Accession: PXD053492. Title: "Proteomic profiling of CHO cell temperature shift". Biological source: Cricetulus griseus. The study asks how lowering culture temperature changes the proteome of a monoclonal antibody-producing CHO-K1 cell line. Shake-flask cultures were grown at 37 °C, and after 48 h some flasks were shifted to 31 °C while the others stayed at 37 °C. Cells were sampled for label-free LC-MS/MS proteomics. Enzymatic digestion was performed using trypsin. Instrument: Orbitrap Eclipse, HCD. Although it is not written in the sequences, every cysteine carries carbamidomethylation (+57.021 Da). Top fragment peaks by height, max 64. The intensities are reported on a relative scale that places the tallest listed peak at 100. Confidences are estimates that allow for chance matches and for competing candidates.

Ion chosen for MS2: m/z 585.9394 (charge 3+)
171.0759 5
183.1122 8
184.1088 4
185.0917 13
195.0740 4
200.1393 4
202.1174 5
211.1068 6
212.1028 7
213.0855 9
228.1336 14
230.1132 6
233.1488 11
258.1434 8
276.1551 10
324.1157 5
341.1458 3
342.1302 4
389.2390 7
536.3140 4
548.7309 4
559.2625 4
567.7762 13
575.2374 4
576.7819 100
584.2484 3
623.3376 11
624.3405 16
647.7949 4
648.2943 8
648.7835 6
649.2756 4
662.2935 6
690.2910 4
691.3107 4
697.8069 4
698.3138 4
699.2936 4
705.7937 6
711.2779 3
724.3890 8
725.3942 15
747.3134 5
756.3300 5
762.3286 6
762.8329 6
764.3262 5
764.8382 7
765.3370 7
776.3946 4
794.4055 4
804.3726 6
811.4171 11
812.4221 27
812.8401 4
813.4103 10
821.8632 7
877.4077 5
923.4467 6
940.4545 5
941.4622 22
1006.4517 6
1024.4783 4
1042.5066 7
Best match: LNFSHGTHEYHAETI (confidence 99%)
Mods: none; Chemical formula: C78H110N22O25; Calculated monoisotopic mass: 1754.8012 Da; Precursor mass error: -2.8 ppm; Explained intensity: 19%; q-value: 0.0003; Neutral mass: 1754.796 Da; Specificity: one end was not made by the enzyme; Residues whose order the peaks leave open: H5-H11, T14-I15
Peaks accounted for:
200.1393 → a2
211.1068 → b2-17
228.1336 → b2
233.1488 → y2
647.7949 → y11^2
662.2935 → b11^2
691.3107 → y12^2
697.8069 → b12^2
698.3138 → b12^2 13C
762.3286 → b13^2
762.8329 → b13^2 13C
764.8382 → y13^2
765.3370 → y13^2 13C
821.8632 → y14^2
877.4077 → b8-17
1006.4517 → b9-17